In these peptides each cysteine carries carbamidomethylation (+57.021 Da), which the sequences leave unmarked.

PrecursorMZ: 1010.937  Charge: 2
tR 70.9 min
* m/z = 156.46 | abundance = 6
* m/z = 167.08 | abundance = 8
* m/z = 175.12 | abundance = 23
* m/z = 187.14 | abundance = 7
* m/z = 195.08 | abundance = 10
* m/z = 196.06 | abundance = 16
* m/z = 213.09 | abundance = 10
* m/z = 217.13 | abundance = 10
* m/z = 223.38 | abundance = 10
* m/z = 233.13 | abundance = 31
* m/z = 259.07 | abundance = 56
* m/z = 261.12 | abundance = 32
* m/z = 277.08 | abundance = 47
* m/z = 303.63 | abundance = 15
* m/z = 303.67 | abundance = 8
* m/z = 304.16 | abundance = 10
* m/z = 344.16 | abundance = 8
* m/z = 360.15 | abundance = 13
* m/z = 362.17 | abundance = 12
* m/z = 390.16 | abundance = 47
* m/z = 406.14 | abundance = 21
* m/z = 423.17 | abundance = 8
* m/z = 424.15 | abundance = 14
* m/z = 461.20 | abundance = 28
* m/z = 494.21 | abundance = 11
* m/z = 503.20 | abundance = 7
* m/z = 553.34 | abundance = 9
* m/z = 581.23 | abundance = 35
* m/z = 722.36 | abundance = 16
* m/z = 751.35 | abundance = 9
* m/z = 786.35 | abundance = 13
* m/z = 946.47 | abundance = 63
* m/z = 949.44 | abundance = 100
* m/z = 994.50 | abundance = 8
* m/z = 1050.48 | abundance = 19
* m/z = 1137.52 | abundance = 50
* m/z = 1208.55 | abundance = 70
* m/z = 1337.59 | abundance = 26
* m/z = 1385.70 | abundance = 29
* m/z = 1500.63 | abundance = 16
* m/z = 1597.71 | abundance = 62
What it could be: no confident match
Precursor neutral mass: 2019.859 Da

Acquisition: The study's record names Caenorhabditis elegans and Homo sapiens. Digestion of the proteins employed trypsin. Setup: Q Exactive HF, HCD.